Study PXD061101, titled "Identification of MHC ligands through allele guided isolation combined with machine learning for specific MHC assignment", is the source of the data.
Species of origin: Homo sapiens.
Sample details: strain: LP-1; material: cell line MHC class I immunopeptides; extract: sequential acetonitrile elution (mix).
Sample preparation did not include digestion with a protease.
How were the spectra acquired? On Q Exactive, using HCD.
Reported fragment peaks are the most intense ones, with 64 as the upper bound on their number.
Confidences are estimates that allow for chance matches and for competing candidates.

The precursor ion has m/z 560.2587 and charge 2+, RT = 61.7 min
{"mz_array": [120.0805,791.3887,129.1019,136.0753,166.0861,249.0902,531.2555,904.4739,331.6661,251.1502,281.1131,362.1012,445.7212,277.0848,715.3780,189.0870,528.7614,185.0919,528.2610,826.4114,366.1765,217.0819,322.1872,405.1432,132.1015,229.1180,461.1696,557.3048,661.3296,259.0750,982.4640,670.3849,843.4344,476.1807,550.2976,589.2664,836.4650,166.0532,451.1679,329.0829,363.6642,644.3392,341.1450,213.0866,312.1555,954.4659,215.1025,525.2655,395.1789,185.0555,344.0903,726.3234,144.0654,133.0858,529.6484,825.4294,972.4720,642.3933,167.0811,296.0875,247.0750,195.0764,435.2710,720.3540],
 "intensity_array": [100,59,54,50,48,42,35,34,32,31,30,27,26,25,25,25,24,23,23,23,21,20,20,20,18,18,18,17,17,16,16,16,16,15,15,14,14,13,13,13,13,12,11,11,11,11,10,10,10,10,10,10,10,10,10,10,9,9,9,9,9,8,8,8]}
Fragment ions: y1 at 166.0861, y2 at 281.1131, y4 at 531.2555, y5 at 644.3392, y6 at 715.3780, y7 at 843.4344, y8 at 972.4720, b2 at 277.0848, b3 at 405.1432, b4 at 476.1807, b5 at 589.2664, b6 at 726.3234, b6^2 at 363.6642, y7-18 at 825.4294, y7-17 at 826.4114, y8-18 at 954.4659, b2-64 at 213.0866, b2-18 at 259.0750, b3-64 at 341.1450, b5-64 at 525.2655, a2 at 249.0902, prec-64^2 at 528.2610, internal ALH at 322.1872, internal HLD at 366.1765, internal ALHL at 435.2710, imm. F at 120.0805, prec-64^2+i at 528.7614
Likeliest peptide: M[+15.9949]EQALHLDF
Confidence: 0.99
Also possible: none
Modified residues: oxidation on M1; Formula: C49H74N12O16S; Monoisotopic mass: 1118.5066 Da; Precursor error: -3.4 ppm; Matched intensity: 46%; Cleavages seen: 8 of 8; Neutral mass: 1118.503 Da; Order not shown by the fragments: none